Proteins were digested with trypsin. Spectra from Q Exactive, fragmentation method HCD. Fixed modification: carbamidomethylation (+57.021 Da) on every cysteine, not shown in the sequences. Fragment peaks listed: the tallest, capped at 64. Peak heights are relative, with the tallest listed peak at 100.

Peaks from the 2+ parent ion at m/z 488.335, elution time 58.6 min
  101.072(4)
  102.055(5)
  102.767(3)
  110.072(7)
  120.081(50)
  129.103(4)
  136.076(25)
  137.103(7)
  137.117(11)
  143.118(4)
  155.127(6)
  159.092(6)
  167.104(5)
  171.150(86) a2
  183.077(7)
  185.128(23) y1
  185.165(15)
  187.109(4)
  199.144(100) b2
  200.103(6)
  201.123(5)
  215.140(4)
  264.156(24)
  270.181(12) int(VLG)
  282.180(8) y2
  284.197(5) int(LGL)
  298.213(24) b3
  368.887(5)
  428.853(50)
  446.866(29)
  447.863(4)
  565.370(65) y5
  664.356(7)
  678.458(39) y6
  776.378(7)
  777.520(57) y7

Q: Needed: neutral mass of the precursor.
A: 974.655 Da, which is the difference m/z − 1.00728 multiplied by 2.

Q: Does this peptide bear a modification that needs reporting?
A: Yes, this peptide carries a heavy SILAC label on R9.

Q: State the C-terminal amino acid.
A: Arginine, written R.

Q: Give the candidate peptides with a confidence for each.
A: {"VVVLGLLPR[+10.0083]": 0.99}